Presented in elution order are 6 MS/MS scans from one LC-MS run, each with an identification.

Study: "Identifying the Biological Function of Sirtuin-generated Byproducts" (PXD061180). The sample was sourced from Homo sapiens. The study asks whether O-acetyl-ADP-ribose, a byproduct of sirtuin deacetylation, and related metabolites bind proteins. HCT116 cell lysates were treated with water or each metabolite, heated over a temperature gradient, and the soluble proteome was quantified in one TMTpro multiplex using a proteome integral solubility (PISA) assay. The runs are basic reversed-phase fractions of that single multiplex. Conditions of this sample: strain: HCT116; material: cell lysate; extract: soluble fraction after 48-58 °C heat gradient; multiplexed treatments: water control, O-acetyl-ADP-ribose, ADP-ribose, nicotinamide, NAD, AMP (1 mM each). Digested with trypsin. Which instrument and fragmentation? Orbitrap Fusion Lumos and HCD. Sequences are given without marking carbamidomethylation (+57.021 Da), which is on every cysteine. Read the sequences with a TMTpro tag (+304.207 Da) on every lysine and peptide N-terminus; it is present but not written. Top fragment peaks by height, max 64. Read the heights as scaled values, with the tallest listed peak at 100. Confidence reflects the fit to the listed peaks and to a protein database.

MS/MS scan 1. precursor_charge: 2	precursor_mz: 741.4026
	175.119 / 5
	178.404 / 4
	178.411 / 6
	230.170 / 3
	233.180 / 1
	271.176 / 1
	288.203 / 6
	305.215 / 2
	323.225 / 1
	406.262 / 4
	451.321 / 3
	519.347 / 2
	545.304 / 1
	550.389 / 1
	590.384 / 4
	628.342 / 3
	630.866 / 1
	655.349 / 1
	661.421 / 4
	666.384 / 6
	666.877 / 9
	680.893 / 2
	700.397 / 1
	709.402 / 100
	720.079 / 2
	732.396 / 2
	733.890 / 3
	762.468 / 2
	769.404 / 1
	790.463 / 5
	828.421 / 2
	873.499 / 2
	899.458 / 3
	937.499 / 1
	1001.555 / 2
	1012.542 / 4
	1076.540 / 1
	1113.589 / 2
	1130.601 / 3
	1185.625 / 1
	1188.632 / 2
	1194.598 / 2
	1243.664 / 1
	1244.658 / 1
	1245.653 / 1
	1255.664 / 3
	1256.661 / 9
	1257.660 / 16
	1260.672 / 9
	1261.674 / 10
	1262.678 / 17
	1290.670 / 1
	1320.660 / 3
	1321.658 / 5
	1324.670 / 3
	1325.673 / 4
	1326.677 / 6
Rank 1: TLAAEM[+15.9949]QELR
Chance of being right: 90%
Alternatives: none
Fragment assignments: y1 at 175.119; y2-NH3 at 271.176; y2 at 288.203; tag ion at 305.215; b1 at 406.262; b2 at 519.347; y4 at 545.304; b3 at 590.384; y5-CH4SO at 628.342; b4 at 661.421; p-CH4SO²⁺ at 709.402; p-H2O²⁺ at 732.396; a5 at 762.468; b5 at 790.463; y7-CH4SO at 828.421; b6-CH4SO at 873.499; y8-CH4SO at 899.458; b6 at 937.499; b7-CH4SO at 1001.555; y9-CH4SO at 1012.542; y9 at 1076.540; b8-CH4SO at 1130.601; b8 at 1194.598

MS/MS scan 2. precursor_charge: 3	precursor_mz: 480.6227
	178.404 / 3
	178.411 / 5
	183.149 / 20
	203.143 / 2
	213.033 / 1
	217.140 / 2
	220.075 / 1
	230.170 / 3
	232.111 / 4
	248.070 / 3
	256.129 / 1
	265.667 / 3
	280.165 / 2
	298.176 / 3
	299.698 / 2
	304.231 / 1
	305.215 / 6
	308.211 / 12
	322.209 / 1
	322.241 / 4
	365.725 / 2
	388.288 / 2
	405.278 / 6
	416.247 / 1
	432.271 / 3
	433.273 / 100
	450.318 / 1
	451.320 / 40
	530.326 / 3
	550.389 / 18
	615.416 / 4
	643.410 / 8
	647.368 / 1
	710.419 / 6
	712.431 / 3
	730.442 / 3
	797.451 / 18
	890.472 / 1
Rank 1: QPISCVK
Chance of being right: 99%
Alternatives: none
Fragment assignments: int(SC-CO) at 220.075; int(SC) at 248.070; int(PIS-H2O) at 280.165; int(PIS) at 298.176; tag ion at 305.215; a1 at 405.278; b1 at 433.273; y1 at 451.320; b2 at 530.326; y2 at 550.389; a3 at 615.416; b3 at 643.410; y3 at 710.419; b4-H2O at 712.431; b4 at 730.442; y4 at 797.451; b5 at 890.472

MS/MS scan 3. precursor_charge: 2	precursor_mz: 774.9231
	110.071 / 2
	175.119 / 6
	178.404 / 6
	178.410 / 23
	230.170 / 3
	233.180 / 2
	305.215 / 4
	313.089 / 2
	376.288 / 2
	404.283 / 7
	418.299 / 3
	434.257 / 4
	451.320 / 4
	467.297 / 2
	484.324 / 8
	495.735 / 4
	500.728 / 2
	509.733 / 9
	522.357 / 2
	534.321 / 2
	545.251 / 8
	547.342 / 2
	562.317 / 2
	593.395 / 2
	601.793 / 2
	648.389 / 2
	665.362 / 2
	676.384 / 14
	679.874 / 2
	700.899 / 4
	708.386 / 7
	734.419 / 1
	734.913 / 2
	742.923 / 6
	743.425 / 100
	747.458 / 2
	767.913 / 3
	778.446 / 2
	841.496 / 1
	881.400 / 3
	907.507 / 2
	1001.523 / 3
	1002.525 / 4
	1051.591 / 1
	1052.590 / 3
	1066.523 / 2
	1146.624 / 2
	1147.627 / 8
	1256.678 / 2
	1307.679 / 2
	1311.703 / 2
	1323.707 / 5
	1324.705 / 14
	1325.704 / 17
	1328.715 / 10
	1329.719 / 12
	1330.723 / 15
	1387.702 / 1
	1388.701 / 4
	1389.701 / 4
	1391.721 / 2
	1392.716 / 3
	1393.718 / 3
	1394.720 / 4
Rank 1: EQM[+15.9949]LNEPLVR
Chance of being right: 90%
Alternatives: none
Fragment assignments: y1 at 175.119; tag ion at 305.215; b1 at 434.257; y4-NH3 at 467.297; y4 at 484.324; a2 at 534.321; b2 at 562.317; p-CH4SO²⁺ at 742.923; b6-CH4SO at 1001.523; b6-CH4SO M+1 at 1002.525; y9-CH4SO at 1051.591

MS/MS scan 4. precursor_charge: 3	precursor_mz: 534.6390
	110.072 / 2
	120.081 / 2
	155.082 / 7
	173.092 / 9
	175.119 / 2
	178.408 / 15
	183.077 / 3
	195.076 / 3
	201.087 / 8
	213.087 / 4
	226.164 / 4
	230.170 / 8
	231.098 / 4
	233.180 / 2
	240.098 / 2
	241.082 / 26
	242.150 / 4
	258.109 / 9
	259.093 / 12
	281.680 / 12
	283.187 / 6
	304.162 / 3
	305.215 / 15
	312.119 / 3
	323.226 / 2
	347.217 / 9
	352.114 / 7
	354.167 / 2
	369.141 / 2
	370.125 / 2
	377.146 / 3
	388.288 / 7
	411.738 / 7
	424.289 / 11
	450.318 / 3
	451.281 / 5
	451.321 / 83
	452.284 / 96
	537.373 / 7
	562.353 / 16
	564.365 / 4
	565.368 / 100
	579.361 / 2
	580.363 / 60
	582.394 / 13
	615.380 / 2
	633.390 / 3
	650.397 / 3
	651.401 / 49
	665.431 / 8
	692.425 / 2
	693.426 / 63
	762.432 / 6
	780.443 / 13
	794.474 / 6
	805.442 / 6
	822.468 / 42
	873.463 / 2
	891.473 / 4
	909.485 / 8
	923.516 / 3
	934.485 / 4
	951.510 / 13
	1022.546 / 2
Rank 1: FLQEEAEK
Chance of being right: 99%
Alternatives: none
Fragment assignments: immonium F at 120.081; int(EA-CO) at 173.092; int(EA-H2O) at 183.077; int(EA) at 201.087; y1²⁺ at 226.164; int(EE-CO) at 231.098; int(QE-H2O) at 240.098; int(EE-H2O) at 241.082; int(LQ) at 242.150; int(QE) at 258.109; int(EE) at 259.093; y2-H2O²⁺ at 281.680; tag ion at 305.215; a1 at 424.289; y1 at 451.321; b1 at 452.284; a2 at 537.373; y2-H2O at 562.353; b2 at 565.368; y2 at 580.363; y3-H2O at 633.390; y3 at 651.401; a3 at 665.431; b3 at 693.426; y4-H2O at 762.432; y4 at 780.443; a4 at 794.474; b4-NH3 at 805.442; b4 at 822.468; y5-H2O at 891.473; y5 at 909.485; a5 at 923.516; b5-NH3 at 934.485; b5 at 951.510; b6 at 1022.546

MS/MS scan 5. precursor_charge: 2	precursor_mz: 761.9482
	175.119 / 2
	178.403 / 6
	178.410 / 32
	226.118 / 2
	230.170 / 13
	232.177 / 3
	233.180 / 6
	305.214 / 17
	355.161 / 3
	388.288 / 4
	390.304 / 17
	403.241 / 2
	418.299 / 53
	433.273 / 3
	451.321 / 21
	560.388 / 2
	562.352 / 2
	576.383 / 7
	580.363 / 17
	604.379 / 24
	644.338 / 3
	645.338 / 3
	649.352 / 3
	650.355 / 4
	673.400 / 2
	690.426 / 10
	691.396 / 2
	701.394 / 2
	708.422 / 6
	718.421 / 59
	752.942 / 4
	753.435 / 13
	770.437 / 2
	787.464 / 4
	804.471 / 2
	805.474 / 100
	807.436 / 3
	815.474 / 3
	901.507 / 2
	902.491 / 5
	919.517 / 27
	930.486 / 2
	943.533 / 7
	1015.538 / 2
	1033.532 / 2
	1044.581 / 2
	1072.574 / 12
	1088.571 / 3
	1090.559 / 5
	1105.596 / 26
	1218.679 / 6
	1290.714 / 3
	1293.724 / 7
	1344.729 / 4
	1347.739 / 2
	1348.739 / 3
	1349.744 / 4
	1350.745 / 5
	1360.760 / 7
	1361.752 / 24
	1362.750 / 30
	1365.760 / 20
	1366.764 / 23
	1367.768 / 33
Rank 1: LWNPQEK
Chance of being right: 99%
Alternatives: none
Fragment assignments: int(PQ) at 226.118; tag ion at 305.214; int(PQE) at 355.161; a1 at 390.304; y4²⁺ at 403.241; b1 at 418.299; y1 at 451.321; y2-H2O at 562.352; a2 at 576.383; y2 at 580.363; b2 at 604.379; a3 at 690.426; y3-NH3 at 691.396; b3-NH3 at 701.394; y3 at 708.422; b3 at 718.421; p-H2O²⁺ at 752.942; p-NH3²⁺ at 753.435; y4-H2O at 787.464; y4 at 805.474; b4 at 815.474; y5-H2O at 901.507; y5-NH3 at 902.491; y5 at 919.517; b5 at 943.533; a6 at 1044.581; b6 at 1072.574; y6-NH3 at 1088.571; y6 at 1105.596

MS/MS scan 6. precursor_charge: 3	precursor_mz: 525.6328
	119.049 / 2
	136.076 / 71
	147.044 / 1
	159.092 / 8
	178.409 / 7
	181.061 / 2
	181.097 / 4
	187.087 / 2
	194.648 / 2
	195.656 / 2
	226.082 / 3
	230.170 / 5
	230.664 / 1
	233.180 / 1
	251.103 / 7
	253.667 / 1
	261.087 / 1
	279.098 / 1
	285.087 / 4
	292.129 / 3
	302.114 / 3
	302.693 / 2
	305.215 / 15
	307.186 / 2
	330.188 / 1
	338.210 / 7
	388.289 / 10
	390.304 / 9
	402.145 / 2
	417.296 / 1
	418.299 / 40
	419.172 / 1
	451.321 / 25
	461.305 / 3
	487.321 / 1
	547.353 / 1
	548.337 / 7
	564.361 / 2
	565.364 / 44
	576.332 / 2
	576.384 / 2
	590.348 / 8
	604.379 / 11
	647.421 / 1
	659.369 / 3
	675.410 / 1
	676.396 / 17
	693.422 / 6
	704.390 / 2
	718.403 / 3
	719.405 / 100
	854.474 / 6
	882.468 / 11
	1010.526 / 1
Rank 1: IWDYQNK
Chance of being right: 99%
Alternatives: none
Fragment assignments: immonium Y at 136.076; immonium W at 159.092; int(DY-CO) at 251.103; int(DY) at 279.098; int(YQ) at 292.129; int(WD) at 302.114; tag ion at 305.215; a1 at 390.304; b1 at 418.299; y1 at 451.321; y2-H2O at 547.353; y2-NH3 at 548.337; y2 at 565.364; a2 at 576.384; b2 at 604.379; y3-H2O at 675.410; y3-NH3 at 676.396; y3 at 693.422; b3 at 719.405; a4 at 854.474; b4 at 882.468; b5 at 1010.526